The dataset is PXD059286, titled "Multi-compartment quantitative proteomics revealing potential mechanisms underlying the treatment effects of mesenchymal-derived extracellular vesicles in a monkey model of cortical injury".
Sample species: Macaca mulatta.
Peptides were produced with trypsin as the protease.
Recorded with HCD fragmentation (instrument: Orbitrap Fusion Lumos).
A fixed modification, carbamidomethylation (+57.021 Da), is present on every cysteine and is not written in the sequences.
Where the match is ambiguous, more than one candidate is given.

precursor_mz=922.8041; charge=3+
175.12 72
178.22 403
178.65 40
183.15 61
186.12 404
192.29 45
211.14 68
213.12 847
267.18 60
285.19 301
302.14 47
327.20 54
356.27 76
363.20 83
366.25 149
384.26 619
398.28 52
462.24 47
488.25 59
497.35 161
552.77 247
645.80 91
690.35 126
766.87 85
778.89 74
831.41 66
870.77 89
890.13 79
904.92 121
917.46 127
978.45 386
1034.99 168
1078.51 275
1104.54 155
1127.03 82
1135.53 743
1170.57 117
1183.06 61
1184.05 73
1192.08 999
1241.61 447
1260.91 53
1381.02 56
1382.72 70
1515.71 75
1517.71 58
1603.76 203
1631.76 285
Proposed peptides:
- VGKVLNSIFFELEADEREPTESTR - 0.99
Chemical formula: C121H192N32O42 | Monoisotopic mass: 2765.3872 Da | Mass error: +1.2 ppm | Backbone bonds with an ion: 14 of 23 | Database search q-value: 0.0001 | Source protein: Angiotensinogen (AGT, G7MFR4) | Neutral mass: 2765.390 Da
Assignments:
1192.08,y20++
1135.53,y19++
384.26,b4
1241.61,y21++
186.12,int GK
978.45,y16++
285.19,b3
1078.51,y18++
552.77,y9++
1034.99,y17++
497.35,b5
1104.54,y9
366.25,b4-H2O
690.35,y6
904.92,y15++
645.80,y11++
766.87,y13++
363.20,y3
1127.03,y19-NH3++
356.27,a4
1515.71,y13-NH3
175.12,y1
1183.06,y20-H2O++
267.18,b3-H2O
488.25,y8++
327.20,int VLN
398.28,int GKVL
462.24,int NSIF